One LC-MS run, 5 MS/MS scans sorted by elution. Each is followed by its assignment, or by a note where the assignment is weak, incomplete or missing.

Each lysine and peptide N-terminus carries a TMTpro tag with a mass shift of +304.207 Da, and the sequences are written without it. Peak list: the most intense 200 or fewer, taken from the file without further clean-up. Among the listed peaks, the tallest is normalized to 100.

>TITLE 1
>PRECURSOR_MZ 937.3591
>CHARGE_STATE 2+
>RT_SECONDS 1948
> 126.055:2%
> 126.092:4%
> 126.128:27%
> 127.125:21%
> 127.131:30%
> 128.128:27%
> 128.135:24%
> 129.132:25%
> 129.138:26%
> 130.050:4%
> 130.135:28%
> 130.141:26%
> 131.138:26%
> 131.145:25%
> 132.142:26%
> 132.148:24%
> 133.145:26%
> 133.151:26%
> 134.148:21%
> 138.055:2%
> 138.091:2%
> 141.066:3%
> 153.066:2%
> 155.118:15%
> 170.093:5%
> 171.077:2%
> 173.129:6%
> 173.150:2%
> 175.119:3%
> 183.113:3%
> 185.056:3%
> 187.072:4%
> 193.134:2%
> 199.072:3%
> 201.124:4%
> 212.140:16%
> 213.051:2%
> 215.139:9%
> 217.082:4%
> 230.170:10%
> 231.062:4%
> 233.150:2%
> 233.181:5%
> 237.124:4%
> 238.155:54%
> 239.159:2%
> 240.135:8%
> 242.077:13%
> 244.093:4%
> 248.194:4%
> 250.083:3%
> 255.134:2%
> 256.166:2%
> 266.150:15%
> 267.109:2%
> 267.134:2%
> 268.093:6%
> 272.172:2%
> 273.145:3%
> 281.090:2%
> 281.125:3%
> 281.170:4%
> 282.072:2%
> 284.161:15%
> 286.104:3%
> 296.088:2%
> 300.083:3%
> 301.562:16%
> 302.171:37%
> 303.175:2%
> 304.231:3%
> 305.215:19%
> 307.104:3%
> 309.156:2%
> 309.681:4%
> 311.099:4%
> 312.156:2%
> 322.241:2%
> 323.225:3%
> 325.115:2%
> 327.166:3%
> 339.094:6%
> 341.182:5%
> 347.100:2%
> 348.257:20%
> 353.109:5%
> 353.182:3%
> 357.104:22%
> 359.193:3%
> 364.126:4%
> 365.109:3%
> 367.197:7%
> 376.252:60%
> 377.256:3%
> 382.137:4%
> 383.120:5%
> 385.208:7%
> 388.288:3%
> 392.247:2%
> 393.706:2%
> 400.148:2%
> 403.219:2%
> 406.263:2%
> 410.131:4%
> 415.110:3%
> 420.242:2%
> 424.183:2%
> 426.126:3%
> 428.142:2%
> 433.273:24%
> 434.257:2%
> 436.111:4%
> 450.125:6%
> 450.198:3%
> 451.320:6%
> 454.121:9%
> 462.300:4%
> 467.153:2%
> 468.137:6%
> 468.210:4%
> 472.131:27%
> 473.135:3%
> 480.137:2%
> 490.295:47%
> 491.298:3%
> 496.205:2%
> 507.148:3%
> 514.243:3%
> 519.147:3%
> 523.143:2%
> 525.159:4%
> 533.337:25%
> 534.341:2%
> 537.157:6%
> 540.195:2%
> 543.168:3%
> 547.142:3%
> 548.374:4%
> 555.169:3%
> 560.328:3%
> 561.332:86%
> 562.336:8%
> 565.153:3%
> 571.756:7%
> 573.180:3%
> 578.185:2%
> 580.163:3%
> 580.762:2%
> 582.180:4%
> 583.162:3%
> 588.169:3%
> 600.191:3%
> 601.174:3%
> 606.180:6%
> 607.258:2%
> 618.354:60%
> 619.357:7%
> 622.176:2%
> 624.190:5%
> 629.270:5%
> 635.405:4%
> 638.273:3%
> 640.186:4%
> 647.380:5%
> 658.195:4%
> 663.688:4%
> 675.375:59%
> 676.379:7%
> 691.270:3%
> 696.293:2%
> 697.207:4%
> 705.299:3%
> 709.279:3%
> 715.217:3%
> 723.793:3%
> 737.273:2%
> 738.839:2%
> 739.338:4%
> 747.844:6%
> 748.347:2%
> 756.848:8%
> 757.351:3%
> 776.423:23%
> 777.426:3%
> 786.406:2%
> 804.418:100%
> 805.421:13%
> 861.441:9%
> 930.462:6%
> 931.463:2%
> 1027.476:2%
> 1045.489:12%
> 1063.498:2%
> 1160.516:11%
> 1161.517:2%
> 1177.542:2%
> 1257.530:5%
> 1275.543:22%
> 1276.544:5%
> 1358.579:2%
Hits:
- AGGAGGEGS[Phospho]DDDTSLT[Phospho]: more likely than not
- AGGAGGEGS[Phospho]DDDTS[Phospho]LT: less likely
Marked peaks (top candidate): 126.128: reporter, 127.125: reporter, 127.131: reporter, 128.128: reporter, 128.135: reporter, 129.132: reporter, 129.138: reporter, 130.135: reporter, 130.141: reporter, 131.138: reporter, 131.145: reporter, 132.142: reporter, 132.148: reporter, 133.145: reporter, 133.151: reporter, 134.148: reporter, 173.129: SL-CO internal, 183.113: SL-H2O internal, 187.072: GE internal, 199.072: DT-H2O internal, 201.124: SL internal, 215.139: y2-H3PO4, 217.082: DT internal, 231.062: DD internal, 244.093: GGE internal, 302.171: y3-H3PO4, 303.175: y3-H3PO4 M+1, 305.215: cleaved tag, 348.257: a1, 376.252: b1, 377.256: b1 M+1, 382.137: y3-H2O, 400.148: y3, 403.219: y4-H3PO4, 433.273: b2, 462.300: a3, 490.295: b3, 491.298: b3 M+1, 533.337: a4, 534.341: a4 M+1, 561.332: b4, 562.336: b4 M+1, 618.354: b5, 619.357: b5 M+1, 647.380: a6, 675.375: b6, 676.379: b6 M+1, 776.423: a7, 777.426: a7 M+1, 786.406: b7-H2O, 804.418: b7, 805.421: b7 M+1, 861.441: b8, 930.462: b9-H3PO4, 931.463: b9-H3PO4 M+1, 1045.489: b10-H3PO4, 1160.516: b11-H3PO4, 1161.517: b11-H3PO4 M+1, 1275.543: b12-H3PO4, 1276.544: b12-H3PO4 M+1

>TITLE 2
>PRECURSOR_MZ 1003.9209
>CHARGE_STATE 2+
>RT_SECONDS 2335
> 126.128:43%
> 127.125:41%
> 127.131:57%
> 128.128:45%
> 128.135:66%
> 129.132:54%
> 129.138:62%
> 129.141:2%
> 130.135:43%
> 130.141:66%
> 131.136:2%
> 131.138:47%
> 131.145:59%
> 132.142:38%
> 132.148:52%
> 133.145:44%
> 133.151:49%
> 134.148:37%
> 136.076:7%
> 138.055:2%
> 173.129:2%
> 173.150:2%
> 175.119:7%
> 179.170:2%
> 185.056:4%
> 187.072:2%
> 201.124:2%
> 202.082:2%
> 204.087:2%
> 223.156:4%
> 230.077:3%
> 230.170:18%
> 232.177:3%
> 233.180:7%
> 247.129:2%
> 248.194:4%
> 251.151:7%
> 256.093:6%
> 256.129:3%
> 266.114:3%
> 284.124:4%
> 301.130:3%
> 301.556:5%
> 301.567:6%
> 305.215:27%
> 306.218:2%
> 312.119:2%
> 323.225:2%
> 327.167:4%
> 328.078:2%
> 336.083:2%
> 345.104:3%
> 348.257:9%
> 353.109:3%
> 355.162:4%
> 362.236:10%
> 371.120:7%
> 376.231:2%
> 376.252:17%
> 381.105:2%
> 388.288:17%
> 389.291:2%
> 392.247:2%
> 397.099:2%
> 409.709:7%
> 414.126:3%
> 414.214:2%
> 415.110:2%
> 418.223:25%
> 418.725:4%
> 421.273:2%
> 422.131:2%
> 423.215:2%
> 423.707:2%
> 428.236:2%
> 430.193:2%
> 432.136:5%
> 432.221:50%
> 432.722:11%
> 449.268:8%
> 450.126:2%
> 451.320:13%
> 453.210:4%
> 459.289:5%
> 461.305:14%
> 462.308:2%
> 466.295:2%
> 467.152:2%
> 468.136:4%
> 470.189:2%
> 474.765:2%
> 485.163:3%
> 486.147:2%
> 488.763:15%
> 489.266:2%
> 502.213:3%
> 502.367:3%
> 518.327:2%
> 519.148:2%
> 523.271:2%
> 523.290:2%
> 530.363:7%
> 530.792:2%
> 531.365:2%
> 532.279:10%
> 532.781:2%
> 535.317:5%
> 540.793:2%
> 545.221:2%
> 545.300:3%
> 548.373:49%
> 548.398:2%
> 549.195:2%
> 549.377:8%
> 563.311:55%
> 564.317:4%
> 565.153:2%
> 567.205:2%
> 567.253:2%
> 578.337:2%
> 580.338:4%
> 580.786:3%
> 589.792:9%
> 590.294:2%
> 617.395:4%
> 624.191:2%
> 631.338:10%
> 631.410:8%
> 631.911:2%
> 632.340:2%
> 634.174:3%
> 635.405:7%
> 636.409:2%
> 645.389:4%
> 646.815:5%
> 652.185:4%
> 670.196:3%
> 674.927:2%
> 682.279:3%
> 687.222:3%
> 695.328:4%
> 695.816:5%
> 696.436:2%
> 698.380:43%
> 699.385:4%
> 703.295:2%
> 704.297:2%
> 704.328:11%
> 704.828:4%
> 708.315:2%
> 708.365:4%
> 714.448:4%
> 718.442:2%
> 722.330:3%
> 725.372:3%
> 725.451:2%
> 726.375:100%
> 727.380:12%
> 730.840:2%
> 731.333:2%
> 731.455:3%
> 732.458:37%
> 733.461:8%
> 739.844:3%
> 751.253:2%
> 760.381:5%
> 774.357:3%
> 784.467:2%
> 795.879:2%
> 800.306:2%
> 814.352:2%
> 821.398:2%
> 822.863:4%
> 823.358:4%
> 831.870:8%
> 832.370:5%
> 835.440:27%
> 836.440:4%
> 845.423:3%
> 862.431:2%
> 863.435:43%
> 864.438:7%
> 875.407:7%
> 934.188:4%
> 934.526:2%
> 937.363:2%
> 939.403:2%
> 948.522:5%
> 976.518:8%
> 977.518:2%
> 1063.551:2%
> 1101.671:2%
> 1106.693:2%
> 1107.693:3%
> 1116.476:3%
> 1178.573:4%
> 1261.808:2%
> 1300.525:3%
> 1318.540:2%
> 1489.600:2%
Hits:
- GSNYHLSDNDAS[Phospho]DVE: almost certain
Modified residues: phosphorylation on S12
Share of listed intensity explained: 67%
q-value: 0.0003
Marked peaks: 126.128: reporter, 127.125: reporter, 127.131: reporter, 128.128: reporter, 128.135: reporter, 129.132: reporter, 129.138: reporter, 129.141: reporter, 130.135: reporter, 130.141: reporter, 131.136: reporter, 131.138: reporter, 131.145: reporter, 132.142: reporter, 132.148: reporter, 133.145: reporter, 133.151: reporter, 134.148: reporter, 136.076: Imm-Y, 247.129: y2, 305.215: cleaved tag, 306.218: cleaved tag M+1, 345.104: DND internal, 362.236: b1, 414.214: YHL internal, 421.273: a2, 430.193: LSDN internal, 432.136: SDND internal, 449.268: b2, 453.210: HLSD internal, 502.213: y5-H3PO4, 523.271: b7-H2O^2, 532.279: b7^2, 532.781: b7^2 M+1, 535.317: a3, 545.300: b3-H2O, 563.311: b3, 564.317: b3 M+1, 580.786: b8-H2O^2, 589.792: b8^2, 590.294: b8^2 M+1, 646.815: b9^2, 695.328: b10-H2O^2, 695.816: b10-NH3^2, 698.380: a4, 699.385: a4 M+1, 704.328: b10^2, 704.828: b10^2 M+1, 708.365: b4-H2O, 726.375: b4, 727.380: b4 M+1, 730.840: b11-H2O^2, 731.333: b11-NH3^2, 739.844: b11^2, 774.357: b12-H3PO4^2, 831.870: b13-H3PO4^2, 832.370: b13-H3PO4^2 M+1, 835.440: a5, 836.440: a5 M+1, 845.423: b5-H2O, 863.435: b5, 864.438: b5 M+1, 948.522: a6, 976.518: b6, 977.518: b6 M+1, 1063.551: b7, 1178.573: b8

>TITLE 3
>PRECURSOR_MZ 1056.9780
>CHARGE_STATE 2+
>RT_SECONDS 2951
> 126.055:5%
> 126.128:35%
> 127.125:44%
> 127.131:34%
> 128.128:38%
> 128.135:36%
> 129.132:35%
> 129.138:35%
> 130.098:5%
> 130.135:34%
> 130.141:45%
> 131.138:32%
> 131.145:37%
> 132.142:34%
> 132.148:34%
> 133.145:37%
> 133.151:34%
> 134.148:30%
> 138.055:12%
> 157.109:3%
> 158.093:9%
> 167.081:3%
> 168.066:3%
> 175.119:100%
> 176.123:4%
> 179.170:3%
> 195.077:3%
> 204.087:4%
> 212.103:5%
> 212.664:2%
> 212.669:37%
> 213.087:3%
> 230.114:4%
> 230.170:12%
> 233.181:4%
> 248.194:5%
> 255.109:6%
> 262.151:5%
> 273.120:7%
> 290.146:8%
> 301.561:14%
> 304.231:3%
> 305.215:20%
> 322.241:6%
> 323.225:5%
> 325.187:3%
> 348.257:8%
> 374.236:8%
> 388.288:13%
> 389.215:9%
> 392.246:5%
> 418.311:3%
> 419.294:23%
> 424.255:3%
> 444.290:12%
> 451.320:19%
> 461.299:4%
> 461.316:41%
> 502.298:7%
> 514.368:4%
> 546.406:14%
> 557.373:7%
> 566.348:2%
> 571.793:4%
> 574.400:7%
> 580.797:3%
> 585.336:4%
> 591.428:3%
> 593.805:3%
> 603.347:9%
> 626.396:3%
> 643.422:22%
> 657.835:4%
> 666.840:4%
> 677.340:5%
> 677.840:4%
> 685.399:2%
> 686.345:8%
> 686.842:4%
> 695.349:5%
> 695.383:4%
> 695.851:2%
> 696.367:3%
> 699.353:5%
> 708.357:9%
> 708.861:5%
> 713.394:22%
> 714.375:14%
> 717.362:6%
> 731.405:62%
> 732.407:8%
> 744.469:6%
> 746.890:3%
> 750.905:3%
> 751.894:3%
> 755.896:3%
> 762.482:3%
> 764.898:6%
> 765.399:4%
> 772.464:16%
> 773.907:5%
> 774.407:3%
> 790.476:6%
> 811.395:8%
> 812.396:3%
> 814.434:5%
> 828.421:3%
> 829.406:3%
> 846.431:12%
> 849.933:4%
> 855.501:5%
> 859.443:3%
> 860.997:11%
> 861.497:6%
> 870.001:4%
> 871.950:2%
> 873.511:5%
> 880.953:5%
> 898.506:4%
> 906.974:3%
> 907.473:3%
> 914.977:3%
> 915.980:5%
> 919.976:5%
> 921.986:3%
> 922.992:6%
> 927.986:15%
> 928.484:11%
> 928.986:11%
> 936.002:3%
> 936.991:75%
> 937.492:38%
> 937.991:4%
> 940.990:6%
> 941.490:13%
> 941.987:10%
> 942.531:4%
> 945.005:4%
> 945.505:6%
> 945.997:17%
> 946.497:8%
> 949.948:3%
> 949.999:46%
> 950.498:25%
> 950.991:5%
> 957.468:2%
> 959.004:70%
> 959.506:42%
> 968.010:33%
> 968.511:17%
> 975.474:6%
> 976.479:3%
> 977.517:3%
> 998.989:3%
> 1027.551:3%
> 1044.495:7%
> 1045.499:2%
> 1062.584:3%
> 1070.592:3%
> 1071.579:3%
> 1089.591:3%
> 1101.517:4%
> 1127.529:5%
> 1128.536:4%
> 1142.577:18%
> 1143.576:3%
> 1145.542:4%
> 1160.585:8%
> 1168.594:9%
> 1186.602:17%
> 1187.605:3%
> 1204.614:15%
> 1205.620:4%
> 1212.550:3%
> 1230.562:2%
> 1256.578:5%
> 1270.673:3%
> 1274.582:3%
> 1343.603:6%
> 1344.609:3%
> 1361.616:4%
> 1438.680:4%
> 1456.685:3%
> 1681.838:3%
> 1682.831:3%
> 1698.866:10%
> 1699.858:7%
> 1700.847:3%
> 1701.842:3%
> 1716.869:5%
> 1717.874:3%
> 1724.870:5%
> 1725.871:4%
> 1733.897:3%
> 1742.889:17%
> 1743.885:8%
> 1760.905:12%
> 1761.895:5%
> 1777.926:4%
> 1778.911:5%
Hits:
- RIS[Phospho]ETS[Phospho]EDQTLVDR: highly likely
- RISET[Phospho]S[Phospho]EDQTLVDR: less likely
Modified residues: phosphorylation on S3 and phosphorylation on S6
Share of listed intensity explained: 45%
Marked peaks (top candidate): 126.128: reporter, 127.125: reporter, 127.131: reporter, 128.128: reporter, 128.135: reporter, 129.132: reporter, 129.138: reporter, 130.135: reporter, 130.141: reporter, 131.138: reporter, 131.145: reporter, 132.142: reporter, 132.148: reporter, 133.145: reporter, 133.151: reporter, 134.148: reporter, 157.109: y1-H2O, 158.093: y1-NH3, 175.119: y1, 176.123: y1 M+1, 273.120: y2-NH3, 290.146: y2, 305.215: cleaved tag, 389.215: y3, 461.316: b1, 502.298: y4, 546.406: a2, 557.373: b2-NH3, 574.400: b2, 585.336: y5-H2O, 603.347: y5, 643.422: b3-H3PO4, 714.375: y6-NH3, 731.405: y6, 732.407: y6 M+1, 772.464: b4-H3PO4, 828.421: y7-H2O, 829.406: y7-NH3, 846.431: y7, 873.511: b5-H3PO4, 957.468: y8-H2O, 975.474: y8, 976.479: y8 M+1, 1044.495: y9-H3PO4, 1045.499: y9-H3PO4 M+1, 1145.542: y10-H3PO4, 1274.582: y11-H3PO4

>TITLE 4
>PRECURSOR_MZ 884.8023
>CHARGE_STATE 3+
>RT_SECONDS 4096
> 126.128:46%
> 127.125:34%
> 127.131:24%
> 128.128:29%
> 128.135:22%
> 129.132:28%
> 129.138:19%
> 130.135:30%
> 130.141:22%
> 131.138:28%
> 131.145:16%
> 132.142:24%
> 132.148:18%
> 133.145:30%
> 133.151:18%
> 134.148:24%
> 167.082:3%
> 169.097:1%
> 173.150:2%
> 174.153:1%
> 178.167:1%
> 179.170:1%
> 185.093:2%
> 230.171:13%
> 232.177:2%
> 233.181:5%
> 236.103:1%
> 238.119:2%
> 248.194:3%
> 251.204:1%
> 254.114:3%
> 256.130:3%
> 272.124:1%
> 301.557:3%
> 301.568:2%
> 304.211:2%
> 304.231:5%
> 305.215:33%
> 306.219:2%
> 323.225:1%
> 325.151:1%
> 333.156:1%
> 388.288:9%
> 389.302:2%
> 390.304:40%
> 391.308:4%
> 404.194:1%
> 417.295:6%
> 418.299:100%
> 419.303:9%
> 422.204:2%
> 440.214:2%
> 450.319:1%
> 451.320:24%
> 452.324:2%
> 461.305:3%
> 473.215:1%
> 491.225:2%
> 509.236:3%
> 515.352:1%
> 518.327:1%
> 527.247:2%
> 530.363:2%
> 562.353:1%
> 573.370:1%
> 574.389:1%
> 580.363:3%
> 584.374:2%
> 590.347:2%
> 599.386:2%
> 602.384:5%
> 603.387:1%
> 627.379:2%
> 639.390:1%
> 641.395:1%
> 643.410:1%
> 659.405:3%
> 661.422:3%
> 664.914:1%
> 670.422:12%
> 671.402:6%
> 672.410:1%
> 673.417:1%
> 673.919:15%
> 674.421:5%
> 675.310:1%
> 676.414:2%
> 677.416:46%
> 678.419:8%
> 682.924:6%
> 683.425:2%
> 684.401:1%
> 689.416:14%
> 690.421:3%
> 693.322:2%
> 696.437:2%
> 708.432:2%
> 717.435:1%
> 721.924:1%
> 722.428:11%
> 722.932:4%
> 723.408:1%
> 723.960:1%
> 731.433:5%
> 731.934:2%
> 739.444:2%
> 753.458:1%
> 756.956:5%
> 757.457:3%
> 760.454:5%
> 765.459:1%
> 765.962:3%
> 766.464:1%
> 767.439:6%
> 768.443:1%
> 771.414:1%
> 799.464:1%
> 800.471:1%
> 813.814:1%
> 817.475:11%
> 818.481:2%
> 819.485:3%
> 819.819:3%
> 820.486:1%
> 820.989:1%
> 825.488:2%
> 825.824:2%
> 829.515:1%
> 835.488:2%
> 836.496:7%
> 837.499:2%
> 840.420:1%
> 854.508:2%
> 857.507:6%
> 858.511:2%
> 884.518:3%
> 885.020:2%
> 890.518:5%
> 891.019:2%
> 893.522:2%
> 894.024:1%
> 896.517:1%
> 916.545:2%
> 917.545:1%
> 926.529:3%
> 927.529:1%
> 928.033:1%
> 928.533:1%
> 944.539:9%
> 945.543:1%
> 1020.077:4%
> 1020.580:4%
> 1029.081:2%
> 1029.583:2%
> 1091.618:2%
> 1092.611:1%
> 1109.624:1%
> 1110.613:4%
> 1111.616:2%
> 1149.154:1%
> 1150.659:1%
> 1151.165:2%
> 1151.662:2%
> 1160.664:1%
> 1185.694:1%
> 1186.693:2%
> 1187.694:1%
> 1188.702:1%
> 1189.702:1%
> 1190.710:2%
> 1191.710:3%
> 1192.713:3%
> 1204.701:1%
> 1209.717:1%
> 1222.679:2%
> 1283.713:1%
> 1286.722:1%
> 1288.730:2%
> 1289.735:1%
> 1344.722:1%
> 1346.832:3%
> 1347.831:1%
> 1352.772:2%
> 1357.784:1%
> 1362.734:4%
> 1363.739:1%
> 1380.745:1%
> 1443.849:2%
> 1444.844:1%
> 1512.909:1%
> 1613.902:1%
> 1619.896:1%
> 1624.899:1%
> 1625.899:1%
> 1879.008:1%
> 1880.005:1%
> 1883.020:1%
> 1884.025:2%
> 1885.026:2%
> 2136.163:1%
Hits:
- LPSSPAS[Phospho]PSPKGT[Phospho]PEK: more likely than not
- LPSSPASPS[Phospho]PKGT[Phospho]PEK: less likely
Marked peaks (top candidate): 126.128: reporter, 127.125: reporter, 127.131: reporter, 128.128: reporter, 128.135: reporter, 129.132: reporter, 129.138: reporter, 130.135: reporter, 130.141: reporter, 131.138: reporter, 131.145: reporter, 132.142: reporter, 132.148: reporter, 133.145: reporter, 133.151: reporter, 134.148: reporter, 167.082: PS-H2O internal, 169.097: PA internal, 185.093: PS internal, 238.119: SPA-H2O internal, 254.114: PSS-H2O internal, 256.130: SPA internal, 272.124: PSS internal, 305.215: cleaved tag, 306.219: cleaved tag M+1, 390.304: a1, 391.308: a1 M+1, 418.299: b1, 419.303: b1 M+1, 440.214: PSSPA internal, 451.320: y1, 452.324: y1 M+1, 515.352: b2, 530.363: PK internal, 562.353: y2-H2O, 574.389: a3, 580.363: y2, 584.374: b3-H2O, 602.384: b3, 603.387: b3 M+1, 659.405: y3-H2O, 661.422: a4, 671.402: b4-H2O, 672.410: b4-H2O M+1, 673.919: y7-H3PO4^2, 674.421: SPKG internal, 677.416: y3, 678.419: y3 M+1, 689.416: b4, 690.421: b4 M+1, 717.435: y8-H3PO4^2, 760.454: y4-H3PO4, 765.962: y9-H3PO4^2, 766.464: y9-H3PO4^2 M+1, 817.475: y5-H3PO4, 818.481: y5-H3PO4 M+1, 829.515: a6, 840.420: y4-H2O, 857.507: b6, 858.511: b6 M+1, 926.529: b7-H3PO4, 927.529: b7-H3PO4 M+1, 928.533: b7-H3PO4 M+2, 1110.613: b9-H3PO4, 1111.616: b9-H3PO4 M+1, 1346.832: y7-H3PO4, 1347.831: y7-H3PO4 M+1

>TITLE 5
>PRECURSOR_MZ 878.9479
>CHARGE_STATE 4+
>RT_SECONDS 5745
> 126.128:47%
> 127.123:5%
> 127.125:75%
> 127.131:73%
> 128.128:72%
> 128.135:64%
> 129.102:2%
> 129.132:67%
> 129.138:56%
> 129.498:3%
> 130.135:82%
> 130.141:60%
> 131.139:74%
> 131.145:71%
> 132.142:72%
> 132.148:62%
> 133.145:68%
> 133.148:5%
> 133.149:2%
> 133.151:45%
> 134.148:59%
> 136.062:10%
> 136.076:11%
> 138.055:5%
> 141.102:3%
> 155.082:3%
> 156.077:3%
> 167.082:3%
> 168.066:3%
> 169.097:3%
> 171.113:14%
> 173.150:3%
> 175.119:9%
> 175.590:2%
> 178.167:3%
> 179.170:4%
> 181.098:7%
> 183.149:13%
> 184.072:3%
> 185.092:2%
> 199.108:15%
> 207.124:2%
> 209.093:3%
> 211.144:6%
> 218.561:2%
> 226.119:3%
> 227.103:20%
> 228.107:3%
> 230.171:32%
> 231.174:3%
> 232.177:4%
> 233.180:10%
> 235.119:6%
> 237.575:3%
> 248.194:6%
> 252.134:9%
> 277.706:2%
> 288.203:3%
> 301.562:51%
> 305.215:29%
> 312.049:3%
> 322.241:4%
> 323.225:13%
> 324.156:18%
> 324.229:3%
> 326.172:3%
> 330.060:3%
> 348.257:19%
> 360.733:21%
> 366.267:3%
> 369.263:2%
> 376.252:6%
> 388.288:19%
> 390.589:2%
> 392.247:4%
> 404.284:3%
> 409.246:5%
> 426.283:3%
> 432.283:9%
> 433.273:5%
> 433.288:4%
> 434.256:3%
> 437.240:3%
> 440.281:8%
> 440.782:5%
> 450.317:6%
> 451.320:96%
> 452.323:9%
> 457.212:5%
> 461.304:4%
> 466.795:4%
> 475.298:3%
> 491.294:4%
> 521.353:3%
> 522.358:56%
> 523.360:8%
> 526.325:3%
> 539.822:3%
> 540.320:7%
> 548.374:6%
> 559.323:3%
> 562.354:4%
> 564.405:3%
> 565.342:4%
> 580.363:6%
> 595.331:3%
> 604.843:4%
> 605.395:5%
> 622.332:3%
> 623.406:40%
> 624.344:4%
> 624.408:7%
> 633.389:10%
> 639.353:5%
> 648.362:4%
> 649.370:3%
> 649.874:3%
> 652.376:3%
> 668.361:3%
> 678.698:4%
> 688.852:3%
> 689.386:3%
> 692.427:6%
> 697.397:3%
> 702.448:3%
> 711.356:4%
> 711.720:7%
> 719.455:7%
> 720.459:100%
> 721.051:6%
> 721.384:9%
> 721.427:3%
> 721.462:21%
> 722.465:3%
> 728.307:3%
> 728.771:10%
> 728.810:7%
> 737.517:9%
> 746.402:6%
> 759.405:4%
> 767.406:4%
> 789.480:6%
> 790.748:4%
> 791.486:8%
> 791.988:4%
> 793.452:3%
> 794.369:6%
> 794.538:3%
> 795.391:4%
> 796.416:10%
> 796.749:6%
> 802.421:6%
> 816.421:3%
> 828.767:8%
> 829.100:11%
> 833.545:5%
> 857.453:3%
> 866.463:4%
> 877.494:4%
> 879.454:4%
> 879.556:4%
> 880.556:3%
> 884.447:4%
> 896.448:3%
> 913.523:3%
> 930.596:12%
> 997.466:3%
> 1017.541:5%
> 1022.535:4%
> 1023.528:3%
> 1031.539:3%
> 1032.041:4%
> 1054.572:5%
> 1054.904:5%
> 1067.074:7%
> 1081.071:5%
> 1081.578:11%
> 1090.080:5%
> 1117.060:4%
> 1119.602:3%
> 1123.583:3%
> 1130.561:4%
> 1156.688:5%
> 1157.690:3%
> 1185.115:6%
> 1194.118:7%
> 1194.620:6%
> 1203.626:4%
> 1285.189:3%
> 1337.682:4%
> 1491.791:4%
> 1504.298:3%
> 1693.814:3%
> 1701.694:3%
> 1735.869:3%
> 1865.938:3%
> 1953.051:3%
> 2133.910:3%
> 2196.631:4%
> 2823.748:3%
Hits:
- KGS[Phospho]SEES[Phospho]VDEDRGLVPEPLPTAK: highly likely
Modified residues: phosphorylation on S3 and phosphorylation on S7
Share of listed intensity explained: 65%
Marked peaks: 126.128: reporter, 127.123: reporter, 127.125: reporter, 127.131: reporter, 128.128: reporter, 128.135: reporter, 129.132: reporter, 129.138: reporter, 130.135: reporter, 130.141: reporter, 131.139: reporter, 131.145: reporter, 132.142: reporter, 132.148: reporter, 133.145: reporter, 133.148: reporter, 133.149: reporter, 133.151: reporter, 134.148: reporter, 305.215: cleaved tag, 324.156: PEP internal, 326.172: VPE internal, 360.733: y4^2, 369.263: b1^2, 409.246: PLPT internal, 426.283: RGLV internal, 432.283: b3-H3PO4^2, 437.240: PEPL internal, 451.320: y1, 452.323: y1 M+1, 522.358: y2, 523.360: y2 M+1, 540.320: b5-H3PO4^2, 604.843: b6-H3PO4^2, 605.395: y3-H2O, 623.406: y3, 624.408: y3 M+1, 702.448: y4-H2O, 720.459: y4, 728.810: b7-NH3^2, 737.517: b1, 791.486: y12^2, 791.988: y12^2 M+1, 794.538: b2, 795.391: b9-H3PO4^2, 833.545: y5, 913.523: y14^2, 930.596: y6, 1031.539: b4-NH3, 1119.602: y18-H3PO4^2, 1156.688: y8, 1157.690: y8 M+1

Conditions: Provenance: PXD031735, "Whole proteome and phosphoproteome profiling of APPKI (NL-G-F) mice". Organism: Mus musculus. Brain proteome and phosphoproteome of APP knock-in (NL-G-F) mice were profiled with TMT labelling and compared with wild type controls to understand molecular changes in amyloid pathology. Conditions of this sample: material: brain. Proteins were proteolysed with trypsin. The measurements used Q Exactive HF as the mass spectrometer and HCD for fragmentation.